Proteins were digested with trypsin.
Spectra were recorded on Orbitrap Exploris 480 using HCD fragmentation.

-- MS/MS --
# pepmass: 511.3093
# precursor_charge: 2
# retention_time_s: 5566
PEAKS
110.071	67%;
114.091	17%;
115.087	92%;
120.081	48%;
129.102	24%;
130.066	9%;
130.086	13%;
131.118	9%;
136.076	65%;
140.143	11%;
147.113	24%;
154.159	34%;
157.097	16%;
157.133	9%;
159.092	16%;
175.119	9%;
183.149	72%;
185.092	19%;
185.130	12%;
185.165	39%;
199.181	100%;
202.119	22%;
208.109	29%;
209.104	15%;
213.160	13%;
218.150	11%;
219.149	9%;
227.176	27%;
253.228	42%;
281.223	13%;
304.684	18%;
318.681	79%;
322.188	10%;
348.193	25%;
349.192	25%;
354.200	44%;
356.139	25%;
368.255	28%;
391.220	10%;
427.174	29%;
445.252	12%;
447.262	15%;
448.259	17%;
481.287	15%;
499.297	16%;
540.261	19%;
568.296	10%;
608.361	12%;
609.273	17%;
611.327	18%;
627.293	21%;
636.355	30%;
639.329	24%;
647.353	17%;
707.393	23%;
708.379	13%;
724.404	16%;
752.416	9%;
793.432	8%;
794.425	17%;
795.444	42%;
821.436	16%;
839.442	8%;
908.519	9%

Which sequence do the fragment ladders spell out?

Charge 2+ and m/z 511.3093 put the neutral mass of the precursor at 1020.604 Da.

The y-ion series, read from the C-terminus, with a start of 19.018 (water plus a proton):
y1 147.113: +128.095 = K
y2 218.150: +71.037 = A
y3 349.192: +131.042 = M
y4 448.259: +99.067 = V
y5 611.327: +163.068 = Y
y6 724.404: +113.077 = L/I
y7 795.444: +71.040 = A
Step from the final y ion to the whole peptide (MH+): 226.17 = possibly L/I + L/I

That gives <226.17>ALYVMAK; these steps do not settle the rest. L is written for L/I.

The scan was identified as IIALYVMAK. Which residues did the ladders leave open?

226.17 = II (calculated 226.168)
Peptide mass: 1020.604 Da (calculated).

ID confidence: 99%
Fragment matches: y(1)-H2O 129.102, y(1)-NH3 130.086, Y immonium 136.076, y(1) 147.113, a(2) 199.181, y(2) 218.150, b(2) 227.176, internal ALY 348.193, y(3) 349.192, internal ALYV 447.262, y(4) 448.259, y(5) 611.327, y(6) 724.404, y(7) 795.444